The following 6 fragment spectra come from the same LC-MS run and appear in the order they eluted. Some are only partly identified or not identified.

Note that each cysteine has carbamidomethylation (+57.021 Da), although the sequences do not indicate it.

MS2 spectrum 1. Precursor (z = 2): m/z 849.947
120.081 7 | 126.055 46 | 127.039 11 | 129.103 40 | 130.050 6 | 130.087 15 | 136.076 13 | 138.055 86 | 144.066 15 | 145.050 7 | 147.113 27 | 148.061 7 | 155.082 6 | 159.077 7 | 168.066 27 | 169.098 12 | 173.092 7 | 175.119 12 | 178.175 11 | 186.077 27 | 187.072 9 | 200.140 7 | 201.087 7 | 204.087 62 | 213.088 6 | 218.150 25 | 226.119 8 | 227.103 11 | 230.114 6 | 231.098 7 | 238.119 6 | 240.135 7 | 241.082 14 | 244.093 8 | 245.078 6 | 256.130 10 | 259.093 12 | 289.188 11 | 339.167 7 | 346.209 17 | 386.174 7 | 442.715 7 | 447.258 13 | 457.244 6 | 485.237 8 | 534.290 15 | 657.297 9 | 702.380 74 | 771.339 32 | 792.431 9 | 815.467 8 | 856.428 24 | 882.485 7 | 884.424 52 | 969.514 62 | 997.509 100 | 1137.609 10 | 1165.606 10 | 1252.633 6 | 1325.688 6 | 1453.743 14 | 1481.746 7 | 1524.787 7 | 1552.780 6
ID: DGRGAAQ(deam)NIIPASTGAAK
Est. probability: 90%
Calculated mass: 1697.8697 Da | Share of listed intensity explained: 56% | Bond coverage: 11 of 17 | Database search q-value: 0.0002 | Measured neutral mass: 1697.879 Da | Residues whose order the peaks leave open: G2-Q7, P11-A12
Peak annotations: 147.113 y1 | 218.150 y2 | 289.188 y3 | 346.209 y4 | 447.258 y5 | 534.290 y6 | 702.380 y8 | 815.467 y9 | 792.431 y17 2+ | 657.297 b7 | 771.339 b8 | 884.424 b9 | 442.715 b9 2+ | 997.509 b10 | 1165.606 b12 | 1252.633 b13 | 1481.746 b16 | 1552.780 b17 | 129.103 y1-H2O | 130.087 y1-NH3 | 200.140 y2-H2O | 856.428 a9 | 969.514 a10 | 1137.609 a12 | 1453.743 a16 | 1524.787 a17 | 230.114 internal TGA | 238.119 internal PAS-H2O | 256.130 internal PAS | 485.237 internal PASTGA

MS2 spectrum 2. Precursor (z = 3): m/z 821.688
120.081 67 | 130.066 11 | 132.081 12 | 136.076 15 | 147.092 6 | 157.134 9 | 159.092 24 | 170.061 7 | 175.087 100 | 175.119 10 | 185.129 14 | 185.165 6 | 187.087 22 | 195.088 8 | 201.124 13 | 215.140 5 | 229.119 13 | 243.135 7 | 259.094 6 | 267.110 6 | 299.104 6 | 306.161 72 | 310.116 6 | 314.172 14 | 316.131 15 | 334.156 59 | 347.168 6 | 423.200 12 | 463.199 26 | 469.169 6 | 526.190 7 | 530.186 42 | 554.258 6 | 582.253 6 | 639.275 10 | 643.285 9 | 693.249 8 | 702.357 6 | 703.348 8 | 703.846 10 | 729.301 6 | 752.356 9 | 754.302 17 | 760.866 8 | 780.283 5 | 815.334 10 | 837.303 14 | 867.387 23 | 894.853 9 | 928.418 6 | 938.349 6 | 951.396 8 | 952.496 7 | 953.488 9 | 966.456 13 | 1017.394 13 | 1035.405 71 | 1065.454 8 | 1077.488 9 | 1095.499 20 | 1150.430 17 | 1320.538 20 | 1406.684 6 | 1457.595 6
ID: FWEVISDEHGIDPTGSYHGDSD
Est. probability: 99%
Calculated mass: 2462.0299 Da | Share of listed intensity explained: 58% | Bond coverage: 13 of 21 | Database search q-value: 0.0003 | Measured neutral mass: 2462.042 Da | Termini: one end was not made by the enzyme | Residues whose order the peaks leave open: F1-W2, S6-E8, G10-I11, H18-D22
Peak annotations: 530.186 y5 | 693.249 y6 | 780.283 y7 | 837.303 y8 | 938.349 y9 | 1035.405 y10 | 1150.430 y11 | 1320.538 y13 | 1457.595 y14 | 729.301 y14 2+ | 894.853 y17 2+ | 951.396 y18 2+ | 1065.454 y20 2+ | 334.156 b2 | 463.199 b3 | 1017.394 y10-H2O | 306.161 a2 | 195.088 internal HG | 201.124 internal IS | 229.119 internal EV | 267.110 internal EH | 310.116 internal HGD | 316.131 internal WE | 423.200 internal HGID | 469.169 internal SDEH | 643.285 internal PTGSYH | 120.081 imm F | 136.076 imm Y | 159.092 imm W

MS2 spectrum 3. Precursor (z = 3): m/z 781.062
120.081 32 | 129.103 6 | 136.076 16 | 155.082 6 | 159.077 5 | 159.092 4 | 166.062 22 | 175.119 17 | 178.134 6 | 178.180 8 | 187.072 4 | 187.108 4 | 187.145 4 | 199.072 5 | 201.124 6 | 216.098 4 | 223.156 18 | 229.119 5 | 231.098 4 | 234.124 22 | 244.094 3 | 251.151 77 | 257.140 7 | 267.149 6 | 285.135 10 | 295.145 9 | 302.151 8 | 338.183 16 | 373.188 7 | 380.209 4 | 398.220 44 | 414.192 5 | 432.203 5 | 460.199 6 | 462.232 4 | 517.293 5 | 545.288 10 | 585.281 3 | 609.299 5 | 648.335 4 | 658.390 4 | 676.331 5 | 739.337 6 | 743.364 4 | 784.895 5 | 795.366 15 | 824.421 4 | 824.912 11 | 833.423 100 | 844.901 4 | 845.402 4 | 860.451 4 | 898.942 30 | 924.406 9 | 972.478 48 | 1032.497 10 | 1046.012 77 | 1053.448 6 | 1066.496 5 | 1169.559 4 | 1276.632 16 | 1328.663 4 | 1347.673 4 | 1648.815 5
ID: LHFFMPGFAPLTSRGSQQ(deam)YR
Est. probability: 60%
Lower-ranked matches: LHFFMPGFAPLTSRGSQ(deam)QYR, probability 30%
Too few site-determining ions to place the modification firmly.
Measured neutral mass: 2340.164 Da
Peak annotations for the first candidate: 175.119 y1 | 338.183 y2 | 739.337 y6 | 784.895 y14 2+ | 833.423 y15 2+ | 898.942 y16 2+ | 972.478 y17 2+ | 1046.012 y18 2+ | 743.364 y19 3+ | 251.151 b2 | 398.220 b3 | 545.288 b4 | 676.331 b5 | 1066.496 y9-NH3 | 1276.632 y11-NH3 | 1347.673 y12-NH3 | 1648.815 y15-NH3 | 824.421 y15-H2O 2+ | 824.912 y15-NH3 2+ | 380.209 b3-H2O | 223.156 a2 | 517.293 a4 | 648.335 a5 | 155.082 internal PG | 216.098 internal SQ | 257.140 internal HF-CO | 267.149 internal FF-CO | 285.135 internal HF | 295.145 internal FF | 302.151 internal PGF | 373.188 internal PGFA | 432.203 internal HFF | 120.081 imm F | 136.076 imm Y

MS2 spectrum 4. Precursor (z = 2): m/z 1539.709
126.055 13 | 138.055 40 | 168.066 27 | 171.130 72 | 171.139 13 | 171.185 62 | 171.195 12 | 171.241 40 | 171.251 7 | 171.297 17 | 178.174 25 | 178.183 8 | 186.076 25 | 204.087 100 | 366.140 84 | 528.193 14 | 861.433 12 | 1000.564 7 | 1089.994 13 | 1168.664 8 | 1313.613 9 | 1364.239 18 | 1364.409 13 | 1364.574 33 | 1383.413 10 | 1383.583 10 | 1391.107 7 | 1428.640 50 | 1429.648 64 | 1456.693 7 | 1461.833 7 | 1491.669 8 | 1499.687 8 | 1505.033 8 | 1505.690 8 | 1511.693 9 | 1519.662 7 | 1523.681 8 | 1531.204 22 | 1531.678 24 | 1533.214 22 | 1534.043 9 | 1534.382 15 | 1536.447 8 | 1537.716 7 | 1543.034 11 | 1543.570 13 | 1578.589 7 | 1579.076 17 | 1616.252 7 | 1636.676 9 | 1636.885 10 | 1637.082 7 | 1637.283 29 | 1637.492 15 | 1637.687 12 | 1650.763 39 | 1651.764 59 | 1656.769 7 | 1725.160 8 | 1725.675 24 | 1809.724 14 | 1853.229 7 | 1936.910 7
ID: FWEVISDEHGIDPSGNYVGDSDLQ(deam)LER
Est. probability: 35%
Lower-ranked matches: FWEVISDEHGIDPSGNYVGDSDLQLER(cit), probability 5%; anything else, probability 60%
Too few site-determining ions to place the modification firmly.
Measured neutral mass: 3077.403 Da
Peak annotations for the first candidate: 861.433 y7 | 1650.763 y15 | 1313.613 b11 | 1428.640 b12 | 1651.764 b15-H2O | 1531.204 parent-NH3 2+ | 1429.648 b12 13C

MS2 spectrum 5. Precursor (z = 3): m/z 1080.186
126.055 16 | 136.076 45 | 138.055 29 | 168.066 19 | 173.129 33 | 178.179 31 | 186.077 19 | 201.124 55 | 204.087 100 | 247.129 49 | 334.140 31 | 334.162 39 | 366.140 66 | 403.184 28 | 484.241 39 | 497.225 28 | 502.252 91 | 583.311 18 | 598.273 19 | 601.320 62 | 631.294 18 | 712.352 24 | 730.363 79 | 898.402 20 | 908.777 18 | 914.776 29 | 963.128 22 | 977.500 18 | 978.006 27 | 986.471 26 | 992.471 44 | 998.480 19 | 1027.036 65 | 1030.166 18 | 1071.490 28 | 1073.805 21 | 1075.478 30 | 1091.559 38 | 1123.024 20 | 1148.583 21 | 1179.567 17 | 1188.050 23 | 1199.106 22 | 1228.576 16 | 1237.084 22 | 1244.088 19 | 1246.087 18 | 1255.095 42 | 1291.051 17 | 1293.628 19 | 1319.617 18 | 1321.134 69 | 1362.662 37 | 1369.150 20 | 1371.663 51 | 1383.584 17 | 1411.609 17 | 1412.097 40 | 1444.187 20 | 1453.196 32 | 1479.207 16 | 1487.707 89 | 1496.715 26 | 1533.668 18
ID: VSDTVVEPYNATLSVHQLVENTDETYSID
Est. probability: 90%
Calculated mass: 3237.5201 Da | Share of listed intensity explained: 59% | Bond coverage: 13 of 28 | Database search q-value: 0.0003 | Measured neutral mass: 3237.536 Da | Termini: one end was not made by the enzyme | Residues whose order the peaks leave open: V1-T4, P8-L18, D23-E24, I28-D29
Peak annotations: 247.129 y2 | 334.162 y3 | 497.225 y4 | 598.273 y5 | 1255.095 y22 2+ | 1319.617 y23 2+ | 1369.150 y24 2+ | 403.184 b4 | 502.252 b5 | 601.320 b6 | 730.363 b7 | 977.500 b18 2+ | 1027.036 b19 2+ | 1091.559 b20 2+ | 1148.583 b21 2+ | 1199.106 b22 2+ | 1321.134 b24 2+ | 1371.663 b25 2+ | 1453.196 b26 2+ | 1496.715 b27 2+ | 1246.087 y22-H2O 2+ | 484.241 b5-H2O | 583.311 b6-H2O | 712.352 b7-H2O | 1362.662 b25-H2O 2+ | 1444.187 b26-H2O 2+ | 1487.707 b27-H2O 2+ | 173.129 internal TV-CO | 201.124 internal TV | 136.076 imm Y | 978.006 b18 2+ 13C

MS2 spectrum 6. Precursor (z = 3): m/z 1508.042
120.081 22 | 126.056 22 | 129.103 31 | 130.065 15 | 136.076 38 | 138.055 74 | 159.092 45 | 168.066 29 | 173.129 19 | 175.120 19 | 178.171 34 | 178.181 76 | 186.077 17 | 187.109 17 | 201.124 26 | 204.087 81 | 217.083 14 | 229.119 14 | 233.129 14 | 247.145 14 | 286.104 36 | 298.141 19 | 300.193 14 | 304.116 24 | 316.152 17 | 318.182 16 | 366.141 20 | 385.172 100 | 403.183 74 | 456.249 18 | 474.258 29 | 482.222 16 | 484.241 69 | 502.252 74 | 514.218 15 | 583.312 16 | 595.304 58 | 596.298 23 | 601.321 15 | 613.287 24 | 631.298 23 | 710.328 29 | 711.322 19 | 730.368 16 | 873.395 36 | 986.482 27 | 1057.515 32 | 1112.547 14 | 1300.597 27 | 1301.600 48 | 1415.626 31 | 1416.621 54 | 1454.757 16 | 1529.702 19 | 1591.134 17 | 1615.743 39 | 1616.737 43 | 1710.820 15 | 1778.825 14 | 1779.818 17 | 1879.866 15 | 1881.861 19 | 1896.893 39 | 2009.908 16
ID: VSDTVVEPYNATLSVHQ(deam)LVENTDETYSIDN(deam)EALYDICFR
Est. probability: 35%
Lower-ranked matches: VSDTVVEPYNATLSVHQLVEN(deam)TDETYSIDN(deam)EALYDICFR, probability 20%; VSDTVVEPYN(deam)ATLSVHQLVENTDETYSIDN(deam)EALYDICFR, probability 20%; VSDTVVEPYNATLSVHQLVENTDETYSIDN(deam)EALYDICFR selected as M+1, probability 10%; anything else, probability 15%
Measured neutral mass: 4521.104 Da
Peak annotations for the first candidate: 175.120 y1 | 482.222 y3 | 595.304 y4 | 710.328 y5 | 873.395 y6 | 986.482 y7 | 1057.515 y8 | 1301.600 y10 | 1416.621 y11 | 1529.702 y12 | 1616.737 y13 | 1779.818 y14 | 2009.908 y16 | 1896.893 y32 2+ | 187.109 b2 | 403.183 b4 | 502.252 b5 | 601.321 b6 | 730.368 b7 | 385.172 b4-H2O | 484.241 b5-H2O | 583.312 b6-H2O | 474.258 a5 | 173.129 internal TV-CO | 201.124 internal TV | 217.083 internal DT | 229.119 internal VE | 286.104 internal SDT-H2O | 298.141 internal DTV-H2O | 300.193 internal TVV | 304.116 internal SDT | 316.152 internal DTV | 456.249 internal LVEN | 120.081 imm F | 136.076 imm Y

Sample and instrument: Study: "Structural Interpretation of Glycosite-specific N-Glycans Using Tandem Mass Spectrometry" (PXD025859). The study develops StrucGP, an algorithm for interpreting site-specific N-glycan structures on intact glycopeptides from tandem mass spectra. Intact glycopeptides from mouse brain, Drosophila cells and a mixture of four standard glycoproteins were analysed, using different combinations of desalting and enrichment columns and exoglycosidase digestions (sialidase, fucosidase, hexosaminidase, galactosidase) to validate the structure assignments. Sample details: organism: Mus musculus; material: brain; treatment: sialidase. Proteolytic enzyme: trypsin. Instrument = Orbitrap Fusion Lumos; fragmentation = HCD.